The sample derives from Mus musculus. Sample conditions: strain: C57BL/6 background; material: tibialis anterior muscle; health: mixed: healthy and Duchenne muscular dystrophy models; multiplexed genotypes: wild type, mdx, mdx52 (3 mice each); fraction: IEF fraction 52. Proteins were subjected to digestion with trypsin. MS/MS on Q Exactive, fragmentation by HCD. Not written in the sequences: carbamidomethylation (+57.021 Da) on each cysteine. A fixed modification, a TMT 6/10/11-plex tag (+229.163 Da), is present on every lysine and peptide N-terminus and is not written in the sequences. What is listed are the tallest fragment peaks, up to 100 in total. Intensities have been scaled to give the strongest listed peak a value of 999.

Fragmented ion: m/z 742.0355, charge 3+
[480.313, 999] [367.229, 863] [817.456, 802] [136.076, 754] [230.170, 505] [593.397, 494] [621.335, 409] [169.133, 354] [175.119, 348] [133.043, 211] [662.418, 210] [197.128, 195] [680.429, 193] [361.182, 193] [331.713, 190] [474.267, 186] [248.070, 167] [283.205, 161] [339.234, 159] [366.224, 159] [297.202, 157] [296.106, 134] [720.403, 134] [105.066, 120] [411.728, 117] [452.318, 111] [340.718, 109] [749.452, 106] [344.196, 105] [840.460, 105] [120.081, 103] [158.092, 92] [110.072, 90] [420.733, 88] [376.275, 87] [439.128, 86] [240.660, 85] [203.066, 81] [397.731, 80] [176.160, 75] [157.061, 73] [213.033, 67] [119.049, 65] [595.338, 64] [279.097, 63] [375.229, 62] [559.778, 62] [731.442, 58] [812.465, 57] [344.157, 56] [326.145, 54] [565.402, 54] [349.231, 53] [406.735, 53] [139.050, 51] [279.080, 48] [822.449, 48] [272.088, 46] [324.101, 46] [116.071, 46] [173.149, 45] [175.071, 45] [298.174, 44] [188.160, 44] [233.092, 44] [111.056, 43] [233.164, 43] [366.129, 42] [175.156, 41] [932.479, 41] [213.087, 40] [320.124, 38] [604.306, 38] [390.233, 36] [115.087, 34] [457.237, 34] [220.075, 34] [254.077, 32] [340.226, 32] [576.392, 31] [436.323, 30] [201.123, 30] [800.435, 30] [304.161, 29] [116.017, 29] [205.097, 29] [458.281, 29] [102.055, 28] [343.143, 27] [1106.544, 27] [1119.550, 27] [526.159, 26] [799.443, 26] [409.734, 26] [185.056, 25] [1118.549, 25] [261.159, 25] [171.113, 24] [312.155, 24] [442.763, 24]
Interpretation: HLLSCYDSSDPVFLGER
Probability correct: 99%
Modified residues: only the fixed ones; Calculated mass: 2223.0833 Da; Precursor mass error: +0.6 ppm; Intensity explained: 82%; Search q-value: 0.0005; Species: Mus musculus; Observed mass: 2223.085 Da; Stretches of unproven order: Y6-D7
Matched peaks:
imm(E): 102.055
imm(H): 110.072
imm(F): 120.081
imm(C(cam)): 133.043
imm(Y): 136.076
SS-H2O internal: 157.061
y1-NH3: 158.092
PV-CO internal: 169.133
LG internal: 171.113
SS internal: 175.071
y1: 175.119
DS-H2O internal: 185.056
PV internal: 197.128
LS internal: 201.123
DS internal: 203.066
DP internal: 213.087
SC-CO internal: 220.075
intact tag: 230.170
FL-CO internal: 233.164
b2^2: 240.660
SC internal: 248.070
FL internal: 261.159
YD internal: 279.097
CY-CO internal: 296.106
b3^2: 297.202
y2: 304.161
DPV internal: 312.155
CY internal: 324.101
b4-H2O^2: 331.713
a1: 339.234
b4^2: 340.718
y3-NH3: 344.157
PVF internal: 344.196
y3: 361.182
YDS internal: 366.129
b1: 367.229
b5-H2O^2: 411.728
b5^2: 420.733
CYD internal: 439.128
a2: 452.318
y4-NH3: 457.237
y4: 474.267
b2: 480.313
SCYD internal: 526.159
b7^2: 559.778
a3: 565.402
b3: 593.397
y5-NH3: 604.306
y5: 621.335
b4-H2O: 662.418
b4: 680.429
y6: 720.403
y7-H2O: 799.443
y7-NH3: 800.435
a5: 812.465
y7: 817.456
b5-H2O: 822.449
b5: 840.460
y8: 932.479
y10: 1106.544
b7: 1118.549
b7 isotope: 1119.550